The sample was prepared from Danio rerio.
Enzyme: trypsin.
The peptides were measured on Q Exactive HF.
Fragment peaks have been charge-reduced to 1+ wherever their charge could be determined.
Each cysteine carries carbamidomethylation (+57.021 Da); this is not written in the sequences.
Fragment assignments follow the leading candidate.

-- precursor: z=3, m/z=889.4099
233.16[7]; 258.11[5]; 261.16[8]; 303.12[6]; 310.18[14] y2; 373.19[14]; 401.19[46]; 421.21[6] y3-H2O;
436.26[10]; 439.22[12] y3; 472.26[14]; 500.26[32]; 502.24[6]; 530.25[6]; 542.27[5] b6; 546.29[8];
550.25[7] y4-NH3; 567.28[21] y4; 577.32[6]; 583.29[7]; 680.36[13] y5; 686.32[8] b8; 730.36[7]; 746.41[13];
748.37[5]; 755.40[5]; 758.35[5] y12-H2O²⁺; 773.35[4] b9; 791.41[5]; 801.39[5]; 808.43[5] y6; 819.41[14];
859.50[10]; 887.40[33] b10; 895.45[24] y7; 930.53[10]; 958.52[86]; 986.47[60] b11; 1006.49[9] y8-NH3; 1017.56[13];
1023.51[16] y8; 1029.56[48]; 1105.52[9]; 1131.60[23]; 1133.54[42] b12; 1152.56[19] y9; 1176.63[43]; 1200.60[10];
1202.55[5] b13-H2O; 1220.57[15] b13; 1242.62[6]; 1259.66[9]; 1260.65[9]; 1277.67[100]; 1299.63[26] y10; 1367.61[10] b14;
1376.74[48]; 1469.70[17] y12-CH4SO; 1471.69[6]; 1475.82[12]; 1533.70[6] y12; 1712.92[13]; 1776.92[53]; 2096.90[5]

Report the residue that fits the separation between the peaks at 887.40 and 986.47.
The residue matching the gap of 99.07 is valine (V), residue mass 99.07.

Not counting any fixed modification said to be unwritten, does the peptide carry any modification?
Yes. Mods: oxidation on M14.

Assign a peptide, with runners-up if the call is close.
#1 RAAGGEGSSNVFSM[Oxidation]FEQSQIQEYK (0.99)

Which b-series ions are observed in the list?
b6, b8, b9, b10, b11, b12, b13 and b14.

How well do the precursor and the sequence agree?
The deviation from the calculated m/z of 889.4099 is 0.0 ppm.

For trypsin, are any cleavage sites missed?
Yes, 1; the enzyme did not cut after R1.